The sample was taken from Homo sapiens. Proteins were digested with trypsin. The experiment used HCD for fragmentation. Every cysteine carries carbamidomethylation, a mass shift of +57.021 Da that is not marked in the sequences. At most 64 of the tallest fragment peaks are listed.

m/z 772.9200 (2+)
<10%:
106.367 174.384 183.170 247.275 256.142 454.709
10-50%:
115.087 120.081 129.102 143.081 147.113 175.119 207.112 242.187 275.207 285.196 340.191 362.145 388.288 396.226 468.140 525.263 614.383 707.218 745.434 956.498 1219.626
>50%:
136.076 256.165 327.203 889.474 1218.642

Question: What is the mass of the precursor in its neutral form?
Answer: Using (m/z − 1.00728) × 2, the mass is 1543.825 Da.

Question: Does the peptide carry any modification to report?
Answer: Yes. Reportable: carbamylation on the N-terminus.

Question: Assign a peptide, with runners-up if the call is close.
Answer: (carb)-VIASELGSMPELKK 0.99

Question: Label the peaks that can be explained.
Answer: 115.087 is a(1), 129.102 is y(1)-H2O, 143.081 is b(1), 147.113 is y(1), 242.187 is internal LK, 256.165 is b(2), 275.207 is y(2), 327.203 is b(3), 388.288 is y(3), 396.226 is b(4)-H2O, 525.263 is b(5)-H2O, 614.383 is y(5), 745.434 is y(6), 889.474 is y(8), 1218.642 is y(11)

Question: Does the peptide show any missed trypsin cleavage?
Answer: No cut occurred after K13, so the count is 1.

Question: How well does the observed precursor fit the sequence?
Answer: The error is -1.6 ppm relative to the theoretical m/z of 772.9213.

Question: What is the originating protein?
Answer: Leucine--tRNA ligase, cytoplasmic (LARS1, Q9P2J5), residues 971 to 984.

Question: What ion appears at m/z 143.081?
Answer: The signal at m/z 143.081 corresponds to b(1), namely the first residue (V), charge 1+.